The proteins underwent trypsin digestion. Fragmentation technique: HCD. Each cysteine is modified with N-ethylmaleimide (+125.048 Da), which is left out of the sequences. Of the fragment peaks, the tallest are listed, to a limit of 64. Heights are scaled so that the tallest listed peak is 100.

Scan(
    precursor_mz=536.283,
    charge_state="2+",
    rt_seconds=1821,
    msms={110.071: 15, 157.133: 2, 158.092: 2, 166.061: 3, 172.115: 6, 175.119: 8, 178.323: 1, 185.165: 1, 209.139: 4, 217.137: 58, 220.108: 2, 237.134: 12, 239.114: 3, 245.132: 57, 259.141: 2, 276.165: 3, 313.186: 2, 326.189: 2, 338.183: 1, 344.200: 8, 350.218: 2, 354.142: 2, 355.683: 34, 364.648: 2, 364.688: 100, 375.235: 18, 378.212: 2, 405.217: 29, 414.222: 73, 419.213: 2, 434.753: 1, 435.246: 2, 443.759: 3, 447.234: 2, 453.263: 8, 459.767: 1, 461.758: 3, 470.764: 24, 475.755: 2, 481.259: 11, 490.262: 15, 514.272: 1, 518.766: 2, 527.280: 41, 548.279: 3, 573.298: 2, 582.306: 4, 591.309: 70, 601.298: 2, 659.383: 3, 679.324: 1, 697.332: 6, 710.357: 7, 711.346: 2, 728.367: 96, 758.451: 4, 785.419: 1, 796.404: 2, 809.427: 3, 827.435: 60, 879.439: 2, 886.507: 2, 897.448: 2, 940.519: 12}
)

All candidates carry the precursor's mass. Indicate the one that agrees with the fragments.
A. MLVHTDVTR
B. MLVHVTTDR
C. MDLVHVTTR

Answer: A
The b and y ions that match come to 18 for A, 12 for B and 6 for C.

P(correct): 0.99
Fragment ions:
ion	m/z
y1	175.12
y2	276.17
y3	375.24
y4	490.26
y5	591.31
y6	728.37
y6(2+)	364.69
y7	827.44
y7(2+)	414.22
y8	940.52
y8(2+)	470.76
b2	245.13
b3	344.20
b4	481.26
b5	582.31
b6	697.33
b7	796.40
b8	897.45
y1-NH3	158.09
y2-NH3	259.14
y5-H2O	573.30
y6-H2O	710.36
y6-NH3	711.35
y6-H2O(2+)	355.68
y7-H2O	809.43
y7-H2O(2+)	405.22
y8-H2O(2+)	461.76
b3-H2O	326.19
b6-H2O	679.32
b8-H2O	879.44
a2	217.14
a4	453.26
p-H2O(2+)	527.28
internal-VH-CO	209.14
internal-VH	237.13
internal-HT	239.11
internal-VHT	338.18
internal-LVH	350.22
internal-HTD	354.14
imm H	110.07